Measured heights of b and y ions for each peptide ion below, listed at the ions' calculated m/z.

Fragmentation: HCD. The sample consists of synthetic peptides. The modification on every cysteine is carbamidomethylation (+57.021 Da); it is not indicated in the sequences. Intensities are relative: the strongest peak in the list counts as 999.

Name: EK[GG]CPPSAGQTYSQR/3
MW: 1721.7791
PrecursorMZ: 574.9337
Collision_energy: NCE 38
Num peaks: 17
175.119 230 y1
303.178 80 y2
372.188 120 b2
390.210 450 y3
532.218 400 b3
547.765 40 y10++
553.273 599 y4
596.291 80 y11++
629.271 90 b4
654.321 999 y5
782.379 230 y6
813.356 50 b6
839.401 500 y7
884.393 50 b7
910.438 240 y8
997.470 150 y9
1094.522 90 y10

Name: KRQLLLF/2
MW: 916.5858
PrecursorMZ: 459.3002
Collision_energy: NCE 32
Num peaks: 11
166.086 410 y1
263.677 70 b4++
279.170 230 y2
285.203 40 b2
320.219 310 b5++
376.761 120 b6++
413.262 40 b3
526.346 300 b4
639.430 999 b5
752.514 270 b6
789.498 20 y6

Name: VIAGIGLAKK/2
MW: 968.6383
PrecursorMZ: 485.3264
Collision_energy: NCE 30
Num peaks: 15
147.113 40 y1
213.160 290 b2
275.208 40 y2
284.197 40 b3
341.218 40 b4
343.732 20 y7++
346.245 40 y3
379.250 80 y8++
435.792 90 y9++
459.329 10 y4
516.350 130 y5
629.434 50 y6
686.456 200 y7
757.493 999 y8
870.577 60 y9

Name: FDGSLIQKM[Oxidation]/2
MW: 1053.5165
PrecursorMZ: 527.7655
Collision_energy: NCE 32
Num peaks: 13
166.053 460 y1
263.103 749 b2
294.148 999 y2
320.124 230 b3
407.156 110 b4
422.207 539 y3
520.240 80 b5
535.291 579 y4
633.324 20 b6
648.375 280 y5
735.407 90 y6
792.428 599 y7
907.455 370 y8

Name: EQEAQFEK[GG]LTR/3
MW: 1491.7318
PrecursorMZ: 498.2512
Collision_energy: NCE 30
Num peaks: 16
175.119 270 y1
258.108 120 b2
276.167 729 y2
316.198 290 y4++
380.719 140 y5++
387.151 60 b3
389.251 959 y3
454.253 729 y6++
518.283 130 y7++
553.801 280 y8++
586.247 70 b5
618.323 160 y9++
631.389 869 y4
760.431 739 y5
907.500 999 y6
1035.558 100 y7

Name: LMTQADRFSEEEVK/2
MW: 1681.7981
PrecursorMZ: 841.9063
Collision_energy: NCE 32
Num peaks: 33
147.113 946 y1
245.132 372 b2
246.181 893 y2
346.180 106 b3
375.224 149 y3
474.238 32 b4
504.266 213 y4
512.259 32 y8++
525.755 21 b9++
545.275 32 b5
590.277 64 b10++
605.291 21 y10++
633.309 64 y5
654.798 138 b11++
660.302 74 b6
669.320 32 y11++
719.319 106 b12++
719.844 319 y12++
720.341 319 y6
768.854 32 b13++
785.364 138 y13++
816.403 85 b7
867.409 53 y7
963.472 85 b8
1023.511 181 y8
1050.504 74 b9
1138.537 74 y9
1179.546 298 b10
1209.575 96 y10
1308.589 351 b11
1337.633 74 y11
1437.631 999 b12
1536.700 234 b13

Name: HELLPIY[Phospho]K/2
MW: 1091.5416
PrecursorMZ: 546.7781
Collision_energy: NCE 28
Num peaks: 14
147.113 80 y1
267.109 609 b2
295.668 30 b5++
380.193 240 b3
390.142 350 y2
493.277 370 b4
503.227 40 y3
590.330 40 b5
600.279 999 y4
703.414 150 b6
713.363 290 y5
826.447 529 y6
946.443 70 b7
955.490 260 y7

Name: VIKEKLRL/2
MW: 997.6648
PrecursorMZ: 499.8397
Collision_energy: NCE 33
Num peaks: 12
132.102 20 y1
213.160 100 b2
288.203 40 y2
393.763 749 y6++
401.287 70 y3
434.292 50 b7++
450.305 360 y7++
470.297 50 b4
529.382 240 y4
658.425 639 y5
786.520 999 y6
899.604 70 y7

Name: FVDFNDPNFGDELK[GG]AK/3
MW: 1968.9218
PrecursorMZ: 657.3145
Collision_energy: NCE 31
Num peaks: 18
147.113 120 y1
218.150 70 y2
247.144 450 b2
362.171 470 b3
460.288 400 y3
573.372 350 y4
616.817 519 y10++
674.331 130 y11++
702.414 250 y5
738.309 420 b6
817.441 450 y6
835.362 60 b7
862.400 110 y14++
874.463 999 y7
949.405 280 b8
1021.531 260 y8
1135.574 60 y9
1232.627 250 y10

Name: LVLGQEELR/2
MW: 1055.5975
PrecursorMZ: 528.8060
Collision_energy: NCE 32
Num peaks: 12
175.119 50 y1
213.160 380 b2
288.203 70 y2
326.244 20 b3
337.677 20 y5++
417.246 40 y3
422.730 70 y7++
546.288 90 y4
674.347 80 y5
731.368 599 y6
844.452 999 y7
943.521 70 y8

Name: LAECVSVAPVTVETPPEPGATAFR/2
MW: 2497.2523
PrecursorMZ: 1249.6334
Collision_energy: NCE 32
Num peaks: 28
175.119 40 y1
185.128 70 b2
314.171 100 b3
322.187 20 y2
393.224 30 y3
474.202 110 b4
494.272 40 y4
565.309 20 y5
573.270 80 b5
660.302 80 b6
719.383 539 y7
759.371 50 b7
830.408 80 b8
848.426 30 y8
870.452 10 y17++
945.479 80 y9
1026.529 40 b10
1042.532 979 y10
1127.577 10 b11
1143.579 250 y11
1272.622 220 y12
1371.690 90 y13
1472.738 180 y14
1571.806 30 y15
1650.841 30 b16
1668.859 999 y16
1739.896 400 y17
1925.997 90 y19

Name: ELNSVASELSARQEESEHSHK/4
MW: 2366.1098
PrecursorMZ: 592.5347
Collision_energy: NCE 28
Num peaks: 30
147.113 50 y1
243.134 130 b2
254.635 20 y4++
284.172 30 y2
357.177 20 b3
371.204 40 y3
427.194 40 y7++
444.209 30 b4
475.555 10 y12+++
508.263 80 y4
513.250 60 y13+++
556.264 110 y14+++
585.275 390 y15+++
608.954 999 y16+++
633.795 20 y10++
637.305 20 y5
641.977 180 y17+++
669.313 120 y11++
670.987 140 y18+++
701.346 10 b7
709.002 80 y19+++
712.829 500 y12++
724.337 50 y6
769.371 420 y13++
833.893 290 y14++
853.380 20 y7
877.409 549 y15++
912.927 729 y16++
962.461 140 y17++
1005.977 30 y18++

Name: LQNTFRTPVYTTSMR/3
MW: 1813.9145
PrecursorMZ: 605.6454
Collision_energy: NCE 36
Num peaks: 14
175.119 340 y1
242.150 200 b2
393.191 40 y3
494.239 180 y4
595.287 290 y5
606.314 280 y10++
679.848 90 y11++
730.372 300 y12++
758.350 420 y6
787.393 999 y13++
851.422 330 y14++
857.419 60 y7
954.471 240 y8
1055.519 70 y9

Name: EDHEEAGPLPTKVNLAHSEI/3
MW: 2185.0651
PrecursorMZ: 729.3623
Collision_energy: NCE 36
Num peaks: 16
245.077 60 b2
382.136 250 b3
485.235 350 y4
505.785 80 y9++
511.178 260 b4
556.273 130 y5
604.835 60 y11++
640.221 280 b5
711.258 260 b6
768.279 999 b7
783.400 130 y7
882.468 130 y8
978.416 300 b9
1010.563 140 y9
1176.517 90 b11
1208.663 190 y11